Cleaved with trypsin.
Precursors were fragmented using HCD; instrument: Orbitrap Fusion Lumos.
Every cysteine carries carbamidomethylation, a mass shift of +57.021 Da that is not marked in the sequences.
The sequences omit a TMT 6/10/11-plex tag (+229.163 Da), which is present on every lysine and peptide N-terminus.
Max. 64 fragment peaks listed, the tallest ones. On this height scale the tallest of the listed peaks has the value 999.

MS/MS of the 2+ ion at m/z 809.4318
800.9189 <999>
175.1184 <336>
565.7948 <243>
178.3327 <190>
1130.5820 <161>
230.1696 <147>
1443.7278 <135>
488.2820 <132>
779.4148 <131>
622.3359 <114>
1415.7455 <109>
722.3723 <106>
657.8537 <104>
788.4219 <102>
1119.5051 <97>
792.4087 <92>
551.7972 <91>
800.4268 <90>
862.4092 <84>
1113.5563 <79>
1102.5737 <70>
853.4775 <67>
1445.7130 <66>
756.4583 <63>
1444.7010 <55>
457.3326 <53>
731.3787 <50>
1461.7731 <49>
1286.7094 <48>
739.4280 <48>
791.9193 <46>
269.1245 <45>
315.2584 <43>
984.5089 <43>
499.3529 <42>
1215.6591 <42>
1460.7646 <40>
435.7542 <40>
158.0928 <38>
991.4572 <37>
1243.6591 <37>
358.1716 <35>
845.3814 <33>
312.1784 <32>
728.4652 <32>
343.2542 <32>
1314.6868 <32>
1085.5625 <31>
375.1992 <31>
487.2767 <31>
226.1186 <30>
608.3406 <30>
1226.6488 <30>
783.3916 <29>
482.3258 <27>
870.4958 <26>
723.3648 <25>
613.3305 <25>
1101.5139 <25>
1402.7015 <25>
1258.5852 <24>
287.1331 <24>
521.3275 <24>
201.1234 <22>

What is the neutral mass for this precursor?
Subtract 1.00728 from the m/z and multiply the result by 2: 1616.849 Da.

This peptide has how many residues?
It has 11 residues.

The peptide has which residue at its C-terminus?
Arginine, symbol R.

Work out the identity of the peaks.
175.1184 y1 +R | 375.1992 y3 +AE | 488.2820 y4 +L | 862.4092 y7 +NME | 991.4572 y8 +E | 1119.5051 y9 +Q | 343.2542 b1 +L | 499.3529 b2 +R | 756.4583 b4 +QE | 870.4958 b5 +N | 435.7542 b5(2+) | 1130.5820 b7 +ME | 565.7948 b7(2+) | 1243.6591 b8 +L | 622.3359 b8(2+) | 1314.6868 b9 +A | 657.8537 b9(2+) | 1443.7278 b10 +E | 722.3723 b10(2+) | 158.0928 y1-17 | 287.1331 y2-17 | 358.1716 y3-17 | 845.3814 y7-17 | 1101.5139 y9-18 | 1258.5852 y10-17 | 482.3258 b2-17 | 739.4280 b4-17 | 853.4775 b5-17 | 984.5089 b6-17 | 1113.5563 b7-17 | 1226.6488 b8-17 | 613.3305 b8-18(2+) | 315.2584 a1 | 728.4652 a4 | 1286.7094 a9 | 1415.7455 a10 | 800.4268 prec-18(2+) | 800.9189 prec-17(2+) | 230.1696 intact tag

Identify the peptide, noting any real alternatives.
LRQENMELAER, very high

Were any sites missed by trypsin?
Yes; the enzyme missed 1, after R2.

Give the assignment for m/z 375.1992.
The ion y3 gives the peak at m/z 375.1992; it corresponds to the last 3 residues (AER), charge 1+.